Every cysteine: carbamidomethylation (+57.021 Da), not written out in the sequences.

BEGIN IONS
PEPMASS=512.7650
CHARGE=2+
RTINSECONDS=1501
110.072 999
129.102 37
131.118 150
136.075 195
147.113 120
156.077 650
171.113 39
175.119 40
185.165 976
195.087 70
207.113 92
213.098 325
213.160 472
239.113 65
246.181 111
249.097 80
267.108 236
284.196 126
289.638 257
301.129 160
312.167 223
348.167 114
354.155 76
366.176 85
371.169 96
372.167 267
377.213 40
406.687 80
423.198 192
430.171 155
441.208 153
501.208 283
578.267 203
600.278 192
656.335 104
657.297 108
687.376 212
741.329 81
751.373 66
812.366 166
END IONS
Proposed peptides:
* IVAYHEVGH (very strong)
Modifications: none; Mass error: +1.6 ppm; Cleavages seen: 7 of 8; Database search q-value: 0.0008; Precursor neutral mass: 1023.515 Da; Cleavage: one end was not made by the enzyme; Residues the ladder does not order: I1-V2
Peaks accounted for:
  156.077 y1
  213.098 y2
  312.167 y3
  441.208 y4
  578.267 y5
  289.638 y5++
  741.329 y6
  371.169 y6++
  812.366 y7
  406.687 y7++
  213.160 b2
  284.196 b3
  195.087 y2-H2O
  423.198 y4-H2O
  185.165 a2
  171.113 internal VA
  239.113 internal HE-CO
  249.097 internal HE-H2O
  267.108 internal HE
  301.129 internal YH
  348.167 internal HEV-H2O
  366.176 internal HEV
  372.167 internal AYH
  430.171 internal YHE
  501.208 internal AYHE
  110.072 Imm-H
  136.075 Imm-Y

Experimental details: Sample source (organism): Synechococcus elongatus PCC 7942 = FACHB-805. Isolated thylakoid membranes digested in-solution with trypsin (Rapigest, ammonium bicarbonate), C18 StageTip desalting; nanoLC-MS/MS on a Q Exactive in data-dependent top-10 mode; label-free quantification in Progenesis QI. Experimental condition: strain: PCC 7942; material: isolated thylakoid membranes; genotype: wild type; medium: BG11; treatment: growth light (40 µmol photons m-2 s-1); time: 14 days. Digested with trypsin. Analysis was carried out on Q Exactive.